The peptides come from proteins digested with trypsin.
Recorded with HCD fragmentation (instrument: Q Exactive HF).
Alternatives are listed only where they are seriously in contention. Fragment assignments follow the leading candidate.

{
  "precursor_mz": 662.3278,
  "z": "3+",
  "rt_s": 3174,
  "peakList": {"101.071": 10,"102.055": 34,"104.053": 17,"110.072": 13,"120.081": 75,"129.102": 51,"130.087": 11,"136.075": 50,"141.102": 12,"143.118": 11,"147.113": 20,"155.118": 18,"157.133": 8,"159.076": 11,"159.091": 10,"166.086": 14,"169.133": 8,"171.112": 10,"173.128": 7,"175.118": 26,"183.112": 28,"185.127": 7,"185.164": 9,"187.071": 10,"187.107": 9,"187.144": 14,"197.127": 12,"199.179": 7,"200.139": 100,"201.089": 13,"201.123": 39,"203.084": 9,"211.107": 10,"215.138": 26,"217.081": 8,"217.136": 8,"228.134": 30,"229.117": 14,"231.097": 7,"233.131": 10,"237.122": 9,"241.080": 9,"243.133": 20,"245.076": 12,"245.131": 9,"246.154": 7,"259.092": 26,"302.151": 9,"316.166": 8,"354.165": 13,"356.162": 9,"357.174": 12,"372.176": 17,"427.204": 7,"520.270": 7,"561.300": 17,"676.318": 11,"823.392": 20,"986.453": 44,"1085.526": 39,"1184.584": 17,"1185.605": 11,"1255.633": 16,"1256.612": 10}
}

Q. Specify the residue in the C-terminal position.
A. Arginine, symbol R.

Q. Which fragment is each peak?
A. 102.055 = imm E, 104.053 = imm M, 120.081 = imm F, 136.075 = imm Y, 143.118 = AV-CO internal, 171.112 = AV internal, 175.118 = y1+, 200.139 = a2+, 203.084 = MA internal, 211.107 = b2-NH3+, 215.138 = LE-CO internal, 217.081 = DE-CO internal, 217.136 = LM-CO internal, 228.134 = b2+, 231.097 = EE-CO internal, 241.080 = EE-H2O internal, 243.133 = LE internal, 245.076 = DE internal, 245.131 = LM internal, 259.092 = EE internal, 302.151 = MAV internal, 316.166 = LMA internal, 354.165 = LEE-H2O internal, 357.174 = b3+, 372.176 = LEE internal, 561.300 = y4+, 676.318 = y5+, 823.392 = y6+, 986.453 = y7+, 1085.526 = y8+, 1184.584 = y9+, 1255.633 = y10+

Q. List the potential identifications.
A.
#1 NLEELMAVVYFDEKER [confident, 99%]

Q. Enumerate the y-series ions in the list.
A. y1, y4, y5, y6, y7, y8, y9 and y10.

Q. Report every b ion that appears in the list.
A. b2 and b3.

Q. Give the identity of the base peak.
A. The identity of the m/z 200.139 peak is a2+: the first 2 residues (NL), charge 1+, minus CO.